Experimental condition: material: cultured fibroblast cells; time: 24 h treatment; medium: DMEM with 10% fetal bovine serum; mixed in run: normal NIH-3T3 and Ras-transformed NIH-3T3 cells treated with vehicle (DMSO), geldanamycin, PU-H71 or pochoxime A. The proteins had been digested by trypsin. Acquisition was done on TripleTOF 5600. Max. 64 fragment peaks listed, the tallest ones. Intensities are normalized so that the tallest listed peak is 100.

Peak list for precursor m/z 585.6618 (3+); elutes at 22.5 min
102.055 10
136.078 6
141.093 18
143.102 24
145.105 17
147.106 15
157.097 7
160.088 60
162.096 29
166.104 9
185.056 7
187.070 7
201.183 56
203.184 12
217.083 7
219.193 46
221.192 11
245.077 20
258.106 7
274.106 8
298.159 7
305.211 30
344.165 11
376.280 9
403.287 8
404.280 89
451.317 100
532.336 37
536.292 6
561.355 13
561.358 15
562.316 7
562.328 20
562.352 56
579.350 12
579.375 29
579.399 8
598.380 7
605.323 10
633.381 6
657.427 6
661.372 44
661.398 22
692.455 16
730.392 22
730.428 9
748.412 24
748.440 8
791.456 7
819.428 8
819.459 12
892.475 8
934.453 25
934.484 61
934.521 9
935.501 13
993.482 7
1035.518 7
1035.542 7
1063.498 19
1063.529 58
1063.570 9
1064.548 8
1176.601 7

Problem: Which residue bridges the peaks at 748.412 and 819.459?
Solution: The gap is 71.047, which matches alanine (A), residue mass 71.037.

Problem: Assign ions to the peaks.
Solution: 451.317 = y1, 404.280 = b1, 934.484 = b6, 1063.529 = b7, 562.352 = y2-NH3, 661.372 = b3, 532.336 = b2, 305.211 = intact tag, 579.375 = y2, 748.412 = b4, 730.392 = b4-H2O, 245.077 = internal DE, 692.455 = y3, 819.459 = b5, 102.055 = immonium E, 376.280 = a1, 791.456 = a5, 1035.518 = a7, 217.083 = internal ES, 258.106 = internal QE, 187.070 = internal AD, 1176.601 = b8, 633.381 = a3

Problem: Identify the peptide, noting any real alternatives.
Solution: [iTRAQ8plex]-VQESADELQK[iTRAQ8plex]
Estimated probability: 99%
Other possibilities: n/a

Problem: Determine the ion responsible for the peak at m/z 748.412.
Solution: m/z 748.412 is b4: the first 4 residues (VQES), charge 1+.

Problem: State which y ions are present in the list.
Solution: y1, y2 and y3.

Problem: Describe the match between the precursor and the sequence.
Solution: The calculated m/z comes out at 585.6630, for an error of -2.0 ppm.